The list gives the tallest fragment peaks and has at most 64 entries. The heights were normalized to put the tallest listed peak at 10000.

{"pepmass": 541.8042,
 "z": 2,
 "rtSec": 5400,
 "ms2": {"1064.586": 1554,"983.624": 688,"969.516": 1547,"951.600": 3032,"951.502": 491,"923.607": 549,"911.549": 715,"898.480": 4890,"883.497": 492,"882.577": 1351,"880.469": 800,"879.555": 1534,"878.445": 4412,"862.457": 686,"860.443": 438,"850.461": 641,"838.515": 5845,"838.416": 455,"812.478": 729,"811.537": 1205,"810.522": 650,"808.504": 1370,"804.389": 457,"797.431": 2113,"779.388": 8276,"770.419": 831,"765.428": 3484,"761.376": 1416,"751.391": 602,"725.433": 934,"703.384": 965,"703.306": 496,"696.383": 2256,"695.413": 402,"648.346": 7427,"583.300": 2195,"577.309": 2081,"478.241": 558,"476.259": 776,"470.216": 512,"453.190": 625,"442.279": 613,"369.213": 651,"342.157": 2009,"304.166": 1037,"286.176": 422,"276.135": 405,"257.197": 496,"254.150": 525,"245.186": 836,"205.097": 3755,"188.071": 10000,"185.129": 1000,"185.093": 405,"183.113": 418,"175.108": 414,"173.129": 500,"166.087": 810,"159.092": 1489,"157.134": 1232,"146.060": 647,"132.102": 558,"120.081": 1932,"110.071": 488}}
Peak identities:
y1	205.097
y2	342.157
y3	470.216
y4	583.300
y5	696.383
y6	797.431
y7	898.480
y8	969.516
b2	185.129
b3	286.176
y3-NH3	453.190
y7-H2O	880.469
y8-H2O	951.502
y8-H2O²⁺	476.259
b4-H2O	369.213
a2	157.134
imm(H)	110.071
imm(W)	159.092
Call: LATTILQHW, 99%
Modified residues: none; Calculated monoisotopic mass: 1081.5920 Da; Precursor error: +1.7 ppm; Explained intensity: 27%; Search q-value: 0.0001; Protein match: DNA-dependent protein kinase catalytic subunit (PRKDC, P78527); Position in protein: 1618-1626; Organism: Homo sapiens; Measured neutral mass: 1081.594 Da

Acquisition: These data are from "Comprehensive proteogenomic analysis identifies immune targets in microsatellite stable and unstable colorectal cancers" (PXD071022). The sample comes from Homo sapiens. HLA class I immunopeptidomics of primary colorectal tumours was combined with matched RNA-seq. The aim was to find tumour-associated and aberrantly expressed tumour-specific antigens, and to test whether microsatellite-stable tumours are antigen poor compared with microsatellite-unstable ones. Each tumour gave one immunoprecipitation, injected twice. Sample details: material: primary tumor tissue (colon); clinical group: colorectal adenocarcinoma; extract: HLA class I peptides (W6/32 immunoprecipitation). The experiment did not involve protease digestion of the sample. The instrument was Orbitrap Ascend.